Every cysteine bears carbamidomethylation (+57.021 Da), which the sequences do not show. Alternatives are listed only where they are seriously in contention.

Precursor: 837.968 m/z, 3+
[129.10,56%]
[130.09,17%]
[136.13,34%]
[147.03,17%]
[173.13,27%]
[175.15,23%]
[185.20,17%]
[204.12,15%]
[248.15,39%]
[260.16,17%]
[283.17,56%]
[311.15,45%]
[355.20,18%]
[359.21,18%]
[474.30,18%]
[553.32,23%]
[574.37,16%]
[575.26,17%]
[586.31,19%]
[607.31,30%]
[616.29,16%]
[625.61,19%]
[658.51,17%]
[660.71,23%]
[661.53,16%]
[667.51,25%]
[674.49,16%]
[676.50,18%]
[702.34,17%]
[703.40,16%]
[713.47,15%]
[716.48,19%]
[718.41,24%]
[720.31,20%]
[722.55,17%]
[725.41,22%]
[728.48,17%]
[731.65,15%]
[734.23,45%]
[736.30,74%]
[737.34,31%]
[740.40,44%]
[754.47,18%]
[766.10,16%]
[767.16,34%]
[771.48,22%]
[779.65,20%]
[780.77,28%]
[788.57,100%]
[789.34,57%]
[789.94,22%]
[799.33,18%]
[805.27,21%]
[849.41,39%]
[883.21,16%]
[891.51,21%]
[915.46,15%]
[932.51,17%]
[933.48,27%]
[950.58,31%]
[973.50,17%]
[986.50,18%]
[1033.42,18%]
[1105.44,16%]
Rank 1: SDGVKESS[Phospho]ES[Phospho]TNT[Phospho]TIEDEDTK [0.20]; SDGVKESS[Phospho]ES[Phospho]T[Phospho]NTTIEDEDTK [0.15]; SDGVKESSES[Phospho]T[Phospho]NT[Phospho]TIEDEDTK [0.10]; SDGVKESS[Phospho]EST[Phospho]NT[Phospho]TIEDEDTK [0.10]
Localization is not certain.
Neutral mass: 2510.882 Da
What each peak is, taking the likeliest candidate: 736.30 [y(6)], 129.10 [y(1)-H2O], 849.41 [y(7)], 248.15 [y(2)], 950.58 [y(8)], 737.34 [y(6) 13C], 607.31 [y(5)], 175.15 [a(2)], 1033.42 [y(9)-H3PO4], 359.21 [b(4)], 147.03 [y(1)], 260.16 [b(3)], 616.29 [b(6)], 574.37 [y(10)-H3PO4(2+)]

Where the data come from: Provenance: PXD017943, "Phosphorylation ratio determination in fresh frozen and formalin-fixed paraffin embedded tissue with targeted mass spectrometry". Derived from Homo sapiens. Conditions of this sample: material: fresh frozen brain tissue; clinical group: normal brain. The peptides were measured on Orbitrap Fusion Lumos. MS2 resolution: low (0.5 m/z tolerance).